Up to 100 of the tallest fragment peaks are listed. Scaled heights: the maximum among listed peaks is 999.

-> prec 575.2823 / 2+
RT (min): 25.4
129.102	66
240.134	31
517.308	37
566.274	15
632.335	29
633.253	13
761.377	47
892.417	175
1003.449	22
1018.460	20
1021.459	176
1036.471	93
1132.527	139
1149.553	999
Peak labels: y4 = 517.308, y5 = 632.335, y6 = 761.377, y7 = 892.417, y8 = 1021.459, b5 = 633.253, b8 = 1018.460, y8-H2O = 1003.449, b2-H2O = 240.134, parent-H2O²⁺ = 566.274, parent = 1149.553
Call: KEMEDTQRL - 99%
Modified residues: none | Calculated mass: 1148.5496 Da | Share of listed intensity explained: 84% | Cleavages seen: 6 of 8

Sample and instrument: In terms of species, the sample is from Homo sapiens. Conditions of this sample: strain: C8166; material: T cell line cells; treatment: HIV-1 IIIB infection; extract: HLA class I-bound peptides (W6/32 immunoprecipitation). Digestion: none; peptides measured without protease treatment. Spectrometer: Orbitrap Fusion Lumos.